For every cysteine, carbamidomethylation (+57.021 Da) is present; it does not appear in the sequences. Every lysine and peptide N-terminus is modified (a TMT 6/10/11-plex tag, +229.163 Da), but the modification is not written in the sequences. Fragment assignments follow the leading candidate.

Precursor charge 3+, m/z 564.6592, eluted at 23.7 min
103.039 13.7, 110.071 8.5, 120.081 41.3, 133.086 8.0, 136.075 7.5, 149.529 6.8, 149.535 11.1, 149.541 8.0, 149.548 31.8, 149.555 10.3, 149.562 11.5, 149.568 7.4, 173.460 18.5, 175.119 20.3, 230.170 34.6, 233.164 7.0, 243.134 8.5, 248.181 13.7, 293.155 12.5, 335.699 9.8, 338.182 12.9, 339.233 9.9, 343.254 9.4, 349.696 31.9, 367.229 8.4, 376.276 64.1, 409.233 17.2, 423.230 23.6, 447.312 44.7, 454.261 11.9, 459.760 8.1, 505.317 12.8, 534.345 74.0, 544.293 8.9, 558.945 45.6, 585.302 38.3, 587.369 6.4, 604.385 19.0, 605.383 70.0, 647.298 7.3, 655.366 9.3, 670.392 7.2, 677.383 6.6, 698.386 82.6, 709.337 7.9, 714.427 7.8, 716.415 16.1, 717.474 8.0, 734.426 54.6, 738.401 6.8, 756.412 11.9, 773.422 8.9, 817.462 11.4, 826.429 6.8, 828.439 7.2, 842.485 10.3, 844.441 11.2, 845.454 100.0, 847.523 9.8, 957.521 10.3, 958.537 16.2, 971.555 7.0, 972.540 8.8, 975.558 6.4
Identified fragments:
y1	376.276
y2	447.312
y3	534.345
y4	605.383
y5	734.426
b1	367.229
b2	454.261
b3	585.302
b3(2+)	293.155
b4	698.386
b4(2+)	349.696
b5	845.454
b5(2+)	423.230
b6	958.537
b7(2+)	544.293
y4-H2O	587.369
y5-H2O	716.415
a1	339.233
a4	670.392
a5	817.462
internal IE	243.134
imm(H)	110.071
imm(F)	120.081
cleaved tag	230.170
Proposed sequence: HSMLFIEASAK
Estimated probability: 99%
Mods: only the fixed ones
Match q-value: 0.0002
Protein: Ras-related protein Rab-18 (RAB18, Q9NP72)
Protein positions: 143-153

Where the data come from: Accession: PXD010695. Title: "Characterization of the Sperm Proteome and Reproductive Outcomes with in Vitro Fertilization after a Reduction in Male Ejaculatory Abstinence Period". Taxon: Homo sapiens. The sample: material: sperm from semen; clinical group: normal. Enzymatic digestion was performed using trypsin. Fragmentation by HCD; spectra measured on Orbitrap Fusion.